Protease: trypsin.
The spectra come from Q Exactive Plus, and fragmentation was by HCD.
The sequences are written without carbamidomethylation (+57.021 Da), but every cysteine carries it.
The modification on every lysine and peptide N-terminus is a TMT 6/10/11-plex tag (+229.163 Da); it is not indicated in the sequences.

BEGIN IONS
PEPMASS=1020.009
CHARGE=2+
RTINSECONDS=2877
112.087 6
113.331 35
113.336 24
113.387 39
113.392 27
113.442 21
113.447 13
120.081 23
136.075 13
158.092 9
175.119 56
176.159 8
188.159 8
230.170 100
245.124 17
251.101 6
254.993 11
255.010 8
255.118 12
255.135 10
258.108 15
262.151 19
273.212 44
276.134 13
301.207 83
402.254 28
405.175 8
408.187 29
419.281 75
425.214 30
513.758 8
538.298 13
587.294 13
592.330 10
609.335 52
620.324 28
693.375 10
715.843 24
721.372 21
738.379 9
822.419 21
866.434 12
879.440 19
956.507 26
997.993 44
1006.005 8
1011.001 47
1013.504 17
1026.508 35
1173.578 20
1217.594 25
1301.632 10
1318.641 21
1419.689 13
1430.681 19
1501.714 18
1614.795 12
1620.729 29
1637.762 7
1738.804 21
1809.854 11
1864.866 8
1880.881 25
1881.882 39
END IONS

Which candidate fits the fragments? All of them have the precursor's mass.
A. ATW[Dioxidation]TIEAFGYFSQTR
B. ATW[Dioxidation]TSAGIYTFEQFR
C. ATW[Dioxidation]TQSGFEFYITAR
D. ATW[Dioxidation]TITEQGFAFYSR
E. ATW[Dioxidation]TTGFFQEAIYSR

E fits best. Count of matched b and y ions: 10 for A, 11 for B, 10 for C, 13 for D and 25 for E.

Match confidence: 0.90
Assigned peaks: 230.170 (tag ion); 301.207 (b1); 175.119 (y1); 609.335 (y5); 1011.001 (precursor-H2O 2+); 273.212 (a1); 1026.508 (b7); 425.214 (y3); 408.187 (y3-NH3); 1620.729 (y13-NH3); 402.254 (b2); 620.324 (b3); 1217.594 (y10); 120.081 (imm F); 1318.641 (y11); 1738.804 (y14); 721.372 (b4); 822.419 (b5); 1173.578 (b8); 879.440 (b6); 262.151 (y2); 1430.681 (b10); 1501.714 (b11); 245.124 (y2-NH3); 1013.504 (y8); 258.108 (int QE); 276.134 (int FQ); 538.298 (y4); 136.075 (imm Y); 1419.689 (y12); 1614.795 (b12); 866.434 (y7); 693.375 (a4); 1301.632 (b9); 592.330 (a3); 158.092 (y1-NH3); 738.379 (y6); 405.175 (int FQE); 1637.762 (y13); 112.087 (imm R-NH3); 251.101 (int YS)